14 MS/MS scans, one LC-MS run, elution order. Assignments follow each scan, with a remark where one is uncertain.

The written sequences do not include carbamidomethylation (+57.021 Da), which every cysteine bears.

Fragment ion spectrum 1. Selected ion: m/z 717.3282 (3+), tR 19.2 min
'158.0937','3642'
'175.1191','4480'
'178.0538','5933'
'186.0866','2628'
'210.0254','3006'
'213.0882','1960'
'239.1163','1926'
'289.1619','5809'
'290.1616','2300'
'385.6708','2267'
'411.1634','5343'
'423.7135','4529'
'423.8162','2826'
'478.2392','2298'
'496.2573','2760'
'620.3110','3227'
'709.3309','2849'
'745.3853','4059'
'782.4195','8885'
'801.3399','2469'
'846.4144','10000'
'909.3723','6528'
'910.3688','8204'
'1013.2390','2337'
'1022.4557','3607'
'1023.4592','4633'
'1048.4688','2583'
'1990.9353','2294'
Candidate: NADNKEELTSSDPEGQIM(+15.99)R [probable]
Observed mass: 2148.963 Da
Assigned peaks: {"y1+ +R": 175.1191, "y5+": 620.3110, "y7+ +PE": 846.4144, "y7++": 423.7135, "y9+ +SD": 1048.4688, "b2+ +NA": 186.0866, "b7+": 801.3399, "y7-CH4SO+": 782.4195, "a2+": 158.0937}

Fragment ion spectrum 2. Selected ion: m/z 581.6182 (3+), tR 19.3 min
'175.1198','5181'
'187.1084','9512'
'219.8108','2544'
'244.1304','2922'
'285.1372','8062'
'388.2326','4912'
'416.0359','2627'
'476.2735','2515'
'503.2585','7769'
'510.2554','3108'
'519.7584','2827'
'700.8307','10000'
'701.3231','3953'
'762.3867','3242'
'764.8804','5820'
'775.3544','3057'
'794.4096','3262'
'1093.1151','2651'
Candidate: DVKFTDDQYKDAAAR [probable]
Observed mass: 1741.833 Da
Assigned peaks: {"y1+ +R": 175.1198, "y4+ +AAA": 388.2326, "y5+ +D": 503.2585, "y7+ +YK": 794.4096, "y12++": 700.8307, "y13++ +K": 764.8804, "y9-H2O++": 510.2554, "a2+": 187.1084, "int KD": 244.1304}

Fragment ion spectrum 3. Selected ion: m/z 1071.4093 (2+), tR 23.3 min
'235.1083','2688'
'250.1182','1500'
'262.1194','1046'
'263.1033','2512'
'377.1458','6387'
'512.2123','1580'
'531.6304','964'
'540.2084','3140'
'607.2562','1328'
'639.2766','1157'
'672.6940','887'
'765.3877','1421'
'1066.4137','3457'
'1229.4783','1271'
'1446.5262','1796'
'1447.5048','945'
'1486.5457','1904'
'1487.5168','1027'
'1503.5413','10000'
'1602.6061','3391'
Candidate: DFNYVGGCYGCNQCNGEK [probable]
Observed mass: 2140.804 Da
Assigned peaks: {"y5+": 607.2562, "y9+": 1066.4137, "y10+ +Y": 1229.4783, "y12+ +GC": 1446.5262, "y13+ +G": 1503.5413, "y14+ +V": 1602.6061, "b2+ +DF": 263.1033, "b3+ +N": 377.1458, "b4+ +Y": 540.2084, "b5+ +V": 639.2766, "a2+": 235.1083, "a4+": 512.2123, "int FN": 262.1194}

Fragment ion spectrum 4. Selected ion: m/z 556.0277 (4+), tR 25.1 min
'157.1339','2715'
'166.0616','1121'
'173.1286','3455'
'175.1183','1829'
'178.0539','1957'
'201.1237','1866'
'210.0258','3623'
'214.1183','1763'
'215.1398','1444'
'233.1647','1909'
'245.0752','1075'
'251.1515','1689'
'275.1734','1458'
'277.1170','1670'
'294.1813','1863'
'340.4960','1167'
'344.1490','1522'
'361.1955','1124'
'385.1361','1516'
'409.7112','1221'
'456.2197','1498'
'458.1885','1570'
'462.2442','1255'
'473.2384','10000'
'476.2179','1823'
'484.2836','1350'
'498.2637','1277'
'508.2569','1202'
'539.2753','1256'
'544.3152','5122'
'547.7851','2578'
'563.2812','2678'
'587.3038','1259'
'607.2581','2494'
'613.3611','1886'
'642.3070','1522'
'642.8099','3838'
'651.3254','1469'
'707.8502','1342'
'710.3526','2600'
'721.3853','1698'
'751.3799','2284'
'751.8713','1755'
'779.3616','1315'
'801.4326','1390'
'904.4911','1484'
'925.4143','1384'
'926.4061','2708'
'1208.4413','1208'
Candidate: MKTDMLSLQNEESKIPNDK [uncertain]; else MKTDMLSIQNEESKIPNDK [uncertain]
The sequence fits with Ile and with Leu.
Observed mass: 2220.082 Da
Assigned peaks for the leading candidate: {"y4+": 473.2384, "y7+ +SKI": 801.4326, "y11++": 651.3254, "y12++ +L": 707.8502, "y13++ +S": 751.3799, "b3+ +MKT": 361.1955, "b4+ +D": 476.2179, "b5+ +M": 607.2581, "y11-H2O++": 642.3070, "y11-NH3++": 642.8099}

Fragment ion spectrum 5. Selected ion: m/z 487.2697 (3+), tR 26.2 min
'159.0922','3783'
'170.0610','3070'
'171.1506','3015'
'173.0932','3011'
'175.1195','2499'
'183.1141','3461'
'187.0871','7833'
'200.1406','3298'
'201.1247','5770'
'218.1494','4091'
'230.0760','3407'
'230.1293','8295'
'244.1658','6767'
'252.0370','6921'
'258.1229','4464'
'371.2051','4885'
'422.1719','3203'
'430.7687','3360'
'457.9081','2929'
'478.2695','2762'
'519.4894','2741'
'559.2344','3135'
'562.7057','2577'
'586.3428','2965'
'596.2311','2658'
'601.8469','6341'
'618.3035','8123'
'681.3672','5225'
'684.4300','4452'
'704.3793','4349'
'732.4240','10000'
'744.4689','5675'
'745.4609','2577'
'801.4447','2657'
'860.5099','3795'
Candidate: AWNDLKSQLSVAK [probable]
Observed mass: 1458.787 Da
Assigned peaks: {"y2+ +AK": 218.1494, "y7+": 732.4240, "y8+ +K": 860.5099, "y8++": 430.7687, "y11++ +NDL": 601.8469, "b2+ +AW": 258.1229, "y2-H2O+": 200.1406, "y2-NH3+": 201.1247, "a2+": 230.1293, "imm W": 159.0922}

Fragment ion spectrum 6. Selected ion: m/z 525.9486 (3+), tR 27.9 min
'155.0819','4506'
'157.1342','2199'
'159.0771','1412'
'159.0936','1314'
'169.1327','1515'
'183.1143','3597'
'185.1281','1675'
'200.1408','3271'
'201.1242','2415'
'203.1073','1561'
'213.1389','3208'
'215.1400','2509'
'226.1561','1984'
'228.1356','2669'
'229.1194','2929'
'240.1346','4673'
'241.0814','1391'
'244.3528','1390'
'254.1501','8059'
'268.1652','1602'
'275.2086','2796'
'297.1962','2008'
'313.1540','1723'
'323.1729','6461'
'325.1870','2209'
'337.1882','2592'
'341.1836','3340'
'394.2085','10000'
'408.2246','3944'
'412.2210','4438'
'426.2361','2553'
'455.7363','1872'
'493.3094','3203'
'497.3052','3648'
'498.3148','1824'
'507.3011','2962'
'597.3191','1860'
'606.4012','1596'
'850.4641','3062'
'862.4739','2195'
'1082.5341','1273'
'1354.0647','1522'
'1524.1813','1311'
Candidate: GPVELTEEDIAFKK [secure]
Observed mass: 1574.824 Da
Assigned peaks: {"y2+ +KK": 275.2086, "y4+ +AF": 493.3094, "y5+ +I": 606.4012, "y7+ +ED": 850.4641, "b2+ +GP": 155.0819, "b3+ +V": 254.1501, "b6+ +ELT": 597.3191, "a3+": 226.1561}

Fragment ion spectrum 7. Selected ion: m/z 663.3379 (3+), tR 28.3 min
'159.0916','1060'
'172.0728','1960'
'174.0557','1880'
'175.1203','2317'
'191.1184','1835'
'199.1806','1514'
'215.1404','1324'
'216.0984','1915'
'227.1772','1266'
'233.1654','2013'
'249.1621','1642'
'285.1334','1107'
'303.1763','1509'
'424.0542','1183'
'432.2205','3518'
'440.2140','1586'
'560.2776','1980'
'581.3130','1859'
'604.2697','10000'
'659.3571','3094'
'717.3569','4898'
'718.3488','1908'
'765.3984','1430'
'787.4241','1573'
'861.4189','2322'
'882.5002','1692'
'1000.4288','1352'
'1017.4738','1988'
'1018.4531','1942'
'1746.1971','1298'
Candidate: ESLKELSLAGNELGDEGAR [probable]
Observed mass: 1986.992 Da
Assigned peaks: {"y1+ +R": 175.1203, "y3+ +GA": 303.1763, "y4+ +E": 432.2205, "y6+ +GD": 604.2697, "y7+ +L": 717.3569, "y10+ +GNE": 1017.4738, "b7+": 787.4241, "y10-NH3+": 1000.4288, "b8-H2O+": 882.5002, "int GN": 172.0728}

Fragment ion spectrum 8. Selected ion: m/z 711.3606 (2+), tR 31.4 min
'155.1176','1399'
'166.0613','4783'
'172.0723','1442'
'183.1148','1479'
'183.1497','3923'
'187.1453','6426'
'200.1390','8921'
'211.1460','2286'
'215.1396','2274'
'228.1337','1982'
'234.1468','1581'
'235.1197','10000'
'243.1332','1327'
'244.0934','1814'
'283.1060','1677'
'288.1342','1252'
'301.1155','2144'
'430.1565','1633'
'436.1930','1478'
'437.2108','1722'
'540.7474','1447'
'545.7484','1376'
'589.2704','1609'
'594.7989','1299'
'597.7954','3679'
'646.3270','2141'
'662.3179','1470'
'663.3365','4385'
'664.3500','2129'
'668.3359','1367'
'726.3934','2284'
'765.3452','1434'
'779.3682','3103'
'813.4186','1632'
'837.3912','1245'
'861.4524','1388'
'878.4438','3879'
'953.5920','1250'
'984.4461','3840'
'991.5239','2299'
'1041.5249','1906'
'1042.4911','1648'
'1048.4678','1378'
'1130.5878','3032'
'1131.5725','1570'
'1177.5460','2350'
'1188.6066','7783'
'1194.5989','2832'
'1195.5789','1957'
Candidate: NIPLFM(+15.99)VQNDSK [probable]
Observed mass: 1420.707 Da
Assigned peaks: {"y2+ +SK": 234.1468, "y7+": 837.3912, "y8+ +F": 984.4461, "y10+ +PL": 1194.5989, "y10++": 597.7954, "b2+ +NI": 228.1337, "y9-NH3++": 540.7474, "y10-CH4SO+": 1130.5878, "y10-NH3+": 1177.5460, "y10-NH3++": 589.2704, "b7-H2O+": 813.4186, "a2+": 200.1390}

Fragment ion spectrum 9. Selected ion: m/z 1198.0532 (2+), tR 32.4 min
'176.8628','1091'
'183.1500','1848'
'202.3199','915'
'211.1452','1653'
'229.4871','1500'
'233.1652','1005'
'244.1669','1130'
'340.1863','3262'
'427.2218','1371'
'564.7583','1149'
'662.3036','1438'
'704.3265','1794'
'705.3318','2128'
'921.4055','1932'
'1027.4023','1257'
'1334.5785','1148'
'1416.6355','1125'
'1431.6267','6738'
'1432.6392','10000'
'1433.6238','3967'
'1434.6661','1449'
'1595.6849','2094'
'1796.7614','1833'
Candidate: FLPLESNYPYSYTSAGNSCPK [probable]
Observed mass: 2394.092 Da
Assigned peaks: {"y2+ +PK": 244.1669, "y6+": 662.3036, "y9+ +TSA": 921.4055, "y12+ +YSY": 1334.5785, "y13+ +P": 1431.6267, "a2+": 233.1652, "int PLE": 340.1863, "int PLES": 427.2218, "int PLESNY": 704.3265, "y13+ isotope": 1432.6392}

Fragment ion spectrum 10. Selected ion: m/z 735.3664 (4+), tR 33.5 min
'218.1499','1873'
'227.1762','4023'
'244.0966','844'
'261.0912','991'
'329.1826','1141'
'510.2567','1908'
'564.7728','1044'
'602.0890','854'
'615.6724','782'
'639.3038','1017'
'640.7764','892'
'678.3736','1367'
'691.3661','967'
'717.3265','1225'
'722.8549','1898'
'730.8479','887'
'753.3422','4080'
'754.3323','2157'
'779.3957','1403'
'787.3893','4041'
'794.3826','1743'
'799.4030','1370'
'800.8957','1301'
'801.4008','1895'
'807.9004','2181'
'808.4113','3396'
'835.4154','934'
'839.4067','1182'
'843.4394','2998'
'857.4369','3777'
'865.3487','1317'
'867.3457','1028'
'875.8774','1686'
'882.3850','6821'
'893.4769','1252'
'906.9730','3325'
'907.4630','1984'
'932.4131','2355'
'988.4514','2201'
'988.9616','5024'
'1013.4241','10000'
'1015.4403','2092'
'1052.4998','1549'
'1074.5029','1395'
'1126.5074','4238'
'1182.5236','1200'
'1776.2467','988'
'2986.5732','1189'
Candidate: ADLKNEDNSSKELIGVVIMENEYEAK [probable]
Observed mass: 2937.436 Da
Assigned peaks: {"y2+ +AK": 218.1499, "y4+ +YE": 510.2567, "y5+ +E": 639.3038, "y6+ +N": 753.3422, "y7+ +E": 882.3850, "y8+ +M": 1013.4241, "y9+ +I": 1126.5074, "b13++": 722.8549, "b14++ +I": 779.3957, "b15++ +G": 807.9004, "b16++ +V": 857.4369, "b17++ +V": 906.9730, "y3-H2O+": 329.1826, "int LI": 227.1762, "int ME": 261.0912}

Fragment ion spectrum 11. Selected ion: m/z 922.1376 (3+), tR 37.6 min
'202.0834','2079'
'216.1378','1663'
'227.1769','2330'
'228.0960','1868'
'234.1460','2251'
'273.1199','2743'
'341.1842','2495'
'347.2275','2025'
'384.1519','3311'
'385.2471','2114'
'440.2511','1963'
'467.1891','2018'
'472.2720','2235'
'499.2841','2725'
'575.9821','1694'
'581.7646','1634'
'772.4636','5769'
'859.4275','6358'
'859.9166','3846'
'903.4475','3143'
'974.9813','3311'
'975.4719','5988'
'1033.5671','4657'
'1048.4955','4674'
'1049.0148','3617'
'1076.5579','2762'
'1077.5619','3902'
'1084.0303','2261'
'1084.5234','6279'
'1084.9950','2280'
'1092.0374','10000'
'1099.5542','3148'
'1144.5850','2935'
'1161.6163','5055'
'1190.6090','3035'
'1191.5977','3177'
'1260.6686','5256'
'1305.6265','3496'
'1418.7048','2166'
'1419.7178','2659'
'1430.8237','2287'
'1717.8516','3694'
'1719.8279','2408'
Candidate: VANSLLAFGSSPAMIDNPKEVEEFAK [probable]
Observed mass: 2763.391 Da
Assigned peaks: {"y9+": 1076.5579, "y10+ +N": 1190.6090, "y11+ +D": 1305.6265, "y12+ +I": 1418.7048, "y15+ +PAM": 1717.8516, "y15++": 859.4275, "y18++ +GSS": 974.9813, "y19++ +F": 1048.4955, "y20++ +A": 1084.0303, "b12+": 1144.5850, "b23-H2O++": 1191.5977, "int ANS": 273.1199, "int SLLA": 385.2471, "y12+ isotope": 1419.7178}
Likely interfering peptide: LLSTGLVQNFPNTIISK, 2+, precursor 923.03. Ions: b2+ 227.1769, y2+ 234.1460, y3+ 347.2275, b5+ 472.2720, y9+ 1033.5671, y10+ 1161.6163

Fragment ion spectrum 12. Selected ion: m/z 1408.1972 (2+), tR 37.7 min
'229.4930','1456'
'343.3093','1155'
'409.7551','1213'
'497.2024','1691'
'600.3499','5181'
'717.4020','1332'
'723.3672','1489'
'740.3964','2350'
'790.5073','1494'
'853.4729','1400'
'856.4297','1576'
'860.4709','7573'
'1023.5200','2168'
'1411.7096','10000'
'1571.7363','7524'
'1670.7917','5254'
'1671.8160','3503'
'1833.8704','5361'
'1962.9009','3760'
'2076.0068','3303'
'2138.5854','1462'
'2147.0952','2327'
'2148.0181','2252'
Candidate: LLQEGQALEYVCPSGFYPYPVQTR [probable]
Observed mass: 2814.380 Da
Assigned peaks: {"y5+": 600.3499, "y7+ +PY": 860.4709, "y8+ +Y": 1023.5200, "y12+": 1411.7096, "y13+ +C": 1571.7363, "y14+ +V": 1670.7917, "y15+ +Y": 1833.8704, "y16+ +E": 1962.9009, "y17+ +L": 2076.0068, "b7+": 740.3964, "b8+ +L": 853.4729, "b7-NH3+": 723.3672}

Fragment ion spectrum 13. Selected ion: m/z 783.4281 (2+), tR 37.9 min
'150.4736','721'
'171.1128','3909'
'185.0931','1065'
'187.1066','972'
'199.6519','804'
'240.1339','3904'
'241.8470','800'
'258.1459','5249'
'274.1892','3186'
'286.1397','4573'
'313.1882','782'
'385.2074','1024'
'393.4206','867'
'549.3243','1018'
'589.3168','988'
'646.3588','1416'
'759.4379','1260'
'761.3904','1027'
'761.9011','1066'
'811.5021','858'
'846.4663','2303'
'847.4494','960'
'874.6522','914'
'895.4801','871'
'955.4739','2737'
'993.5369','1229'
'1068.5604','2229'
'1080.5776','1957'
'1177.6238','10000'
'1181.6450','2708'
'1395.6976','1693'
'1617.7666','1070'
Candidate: GLDVLINEYTTSLK [probable]
Observed mass: 1564.842 Da
Assigned peaks: {"y5+": 549.3243, "y8+ +NEY": 955.4739, "y9+ +I": 1068.5604, "y10+ +L": 1181.6450, "b2+ +GL": 171.1128, "b3+ +D": 286.1397, "b4+ +V": 385.2074, "a3+": 258.1459}
Likely interfering peptide: AVSMPSFSILGSDVR, 2+, precursor 783.41. Ions: y2+ 274.1892, y7+ 759.4379, y8+ 846.4663, y9+ 993.5369, y11+ 1177.6238, y13+ 1395.6976

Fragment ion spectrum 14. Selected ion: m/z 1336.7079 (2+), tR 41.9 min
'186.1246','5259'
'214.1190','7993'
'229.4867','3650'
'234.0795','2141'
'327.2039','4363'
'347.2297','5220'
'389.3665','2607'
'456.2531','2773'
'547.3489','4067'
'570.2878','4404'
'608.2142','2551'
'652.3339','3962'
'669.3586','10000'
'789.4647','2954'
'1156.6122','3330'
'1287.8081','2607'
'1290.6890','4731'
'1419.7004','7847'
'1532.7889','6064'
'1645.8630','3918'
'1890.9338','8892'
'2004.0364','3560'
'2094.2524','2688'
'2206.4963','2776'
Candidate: NVIDQVIGSTLIESNNADEITVTVK [probable]
Observed mass: 2671.401 Da
Assigned peaks: {"y3+ +TVK": 347.2297, "y5+ +TV": 547.3489, "y7+ +EI": 789.4647, "y13+": 1419.7004, "y14+ +I": 1532.7889, "y15+ +L": 1645.8630, "y19+": 2004.0364, "b2+ +NV": 214.1190, "b3+ +I": 327.2039, "b5+ +DQ": 570.2878, "b6+ +V": 669.3586, "b6-NH3+": 652.3339, "a2+": 186.1246}

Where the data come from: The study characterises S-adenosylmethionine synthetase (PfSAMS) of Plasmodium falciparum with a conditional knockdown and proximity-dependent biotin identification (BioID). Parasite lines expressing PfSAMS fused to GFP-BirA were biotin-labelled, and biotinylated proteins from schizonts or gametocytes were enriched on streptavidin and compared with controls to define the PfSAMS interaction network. Sample details: organism: Plasmodium falciparum; strain: NF54; extract: streptavidin pull-down of biotinylated proteins; method: nanoLC-MS/MS Orbitrap Exploris 480 DDA positive mode. The protein sample was treated with trypsin for digestion. Fragmented using HCD.